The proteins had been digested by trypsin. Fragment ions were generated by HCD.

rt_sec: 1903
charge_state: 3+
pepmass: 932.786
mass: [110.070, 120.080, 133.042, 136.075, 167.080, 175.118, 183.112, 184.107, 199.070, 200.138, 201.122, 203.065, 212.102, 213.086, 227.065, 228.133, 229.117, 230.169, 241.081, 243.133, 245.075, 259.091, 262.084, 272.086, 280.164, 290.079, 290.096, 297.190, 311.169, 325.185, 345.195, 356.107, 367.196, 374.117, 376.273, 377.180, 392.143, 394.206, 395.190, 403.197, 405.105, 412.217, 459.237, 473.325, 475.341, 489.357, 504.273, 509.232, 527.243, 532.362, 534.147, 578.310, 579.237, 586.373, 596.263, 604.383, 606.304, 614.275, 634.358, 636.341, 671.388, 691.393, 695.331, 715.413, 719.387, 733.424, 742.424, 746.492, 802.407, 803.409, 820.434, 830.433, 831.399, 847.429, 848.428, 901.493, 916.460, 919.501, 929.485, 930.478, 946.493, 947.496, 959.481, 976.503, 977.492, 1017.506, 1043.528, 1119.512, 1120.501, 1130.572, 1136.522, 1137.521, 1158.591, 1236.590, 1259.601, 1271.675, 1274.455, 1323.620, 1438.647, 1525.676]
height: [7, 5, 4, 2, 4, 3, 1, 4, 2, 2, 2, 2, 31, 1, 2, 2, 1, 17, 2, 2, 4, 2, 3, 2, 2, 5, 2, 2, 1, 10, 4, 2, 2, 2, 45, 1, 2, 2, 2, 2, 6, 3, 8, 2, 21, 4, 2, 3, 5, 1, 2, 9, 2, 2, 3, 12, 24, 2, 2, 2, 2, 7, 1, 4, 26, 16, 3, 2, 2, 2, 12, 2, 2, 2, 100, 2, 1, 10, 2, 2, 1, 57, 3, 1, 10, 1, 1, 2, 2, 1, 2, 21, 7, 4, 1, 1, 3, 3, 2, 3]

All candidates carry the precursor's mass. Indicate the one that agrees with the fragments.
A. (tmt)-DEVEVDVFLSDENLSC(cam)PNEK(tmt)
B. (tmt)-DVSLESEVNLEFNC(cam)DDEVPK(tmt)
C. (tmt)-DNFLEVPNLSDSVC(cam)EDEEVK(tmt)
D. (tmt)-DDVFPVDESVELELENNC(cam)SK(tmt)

C: (tmt)-DNFLEVPNLSDSVC(cam)EDEEVK(tmt). Ion matches (b and y): 3 for A, 3 for B, 18 for C and 4 for D.

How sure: very strong
Explained peaks:
| m/z | ion |
|---|---|
| 120.08 | imm(F) |
| 133.04 | imm(C(cam)) |
| 183.11 | LS-H2O internal |
| 184.11 | PN-CO internal |
| 200.14 | NL-CO internal |
| 201.12 | LS internal |
| 203.07 | SD internal |
| 212.10 | PN internal |
| 227.07 | ED-H2O internal |
| 228.13 | NL internal |
| 229.12 | EV internal |
| 230.17 | cleaved tag |
| 241.08 | EE-H2O internal |
| 243.13 | LE internal |
| 245.08 | ED internal |
| 259.09 | EE internal |
| 262.08 | C(cam)E-CO internal |
| 272.09 | SDS-H2O internal |
| 290.08 | C(cam)E internal |
| 290.10 | SDS internal |
| 311.17 | VPN internal |
| 325.19 | PNL internal |
| 345.20 | b1 |
| 356.11 | EDE-H2O internal |
| 374.12 | EDE internal |
| 376.27 | y1 |
| 405.11 | C(cam)ED internal |
| 412.22 | PNLS internal |
| 459.24 | b2 |
| 475.34 | y2 |
| 527.24 | PNLSD internal |
| 534.15 | C(cam)EDE internal |
| 578.31 | a3 |
| 586.37 | y3-H2O |
| 604.38 | y3 |
| 606.30 | b3 |
| 614.28 | PNLSDS internal |
| 691.39 | a4 |
| 715.41 | y4-H2O |
| 719.39 | b4 |
| 733.42 | y4 |
| 820.43 | a5 |
| 831.40 | b5-NH3 |
| 848.43 | b5 |
| 919.50 | a6 |
| 929.49 | b6-H2O |
| 930.48 | b6-NH3 |
| 947.50 | b6 |
| 959.48 | y6-H2O |
| 977.49 | y6 |
| 1119.51 | y7-H2O |
| 1120.50 | y7-NH3 |
| 1137.52 | y7 |
| 1158.59 | b8 |
| 1236.59 | y8 |
| 1271.68 | b9 |
| 1323.62 | y9 |
| 1438.65 | y10 |
| 1525.68 | y11 |